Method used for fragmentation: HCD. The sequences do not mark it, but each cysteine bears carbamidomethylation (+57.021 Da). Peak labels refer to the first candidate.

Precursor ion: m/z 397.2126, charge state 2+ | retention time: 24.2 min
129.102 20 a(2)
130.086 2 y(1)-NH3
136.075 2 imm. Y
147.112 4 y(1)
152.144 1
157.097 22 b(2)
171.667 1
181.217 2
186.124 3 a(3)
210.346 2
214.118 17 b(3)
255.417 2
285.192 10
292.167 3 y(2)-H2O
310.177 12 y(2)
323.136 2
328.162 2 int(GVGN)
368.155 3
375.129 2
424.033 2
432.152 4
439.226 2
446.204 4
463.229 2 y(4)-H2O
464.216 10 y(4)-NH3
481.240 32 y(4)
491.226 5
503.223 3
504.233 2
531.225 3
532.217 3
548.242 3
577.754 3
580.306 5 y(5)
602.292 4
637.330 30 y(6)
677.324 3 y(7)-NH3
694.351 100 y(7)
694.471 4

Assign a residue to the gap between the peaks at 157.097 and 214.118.
The distance between the peaks is 57.021, which fits the residue mass of glycine (G), 57.021.

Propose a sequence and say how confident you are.
VGGVGNYK (confidence 0.99)

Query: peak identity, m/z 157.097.
The signal at m/z 157.097 corresponds to b(2), namely the first 2 residues (VG), charge 1+.

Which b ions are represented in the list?
b2 and b3.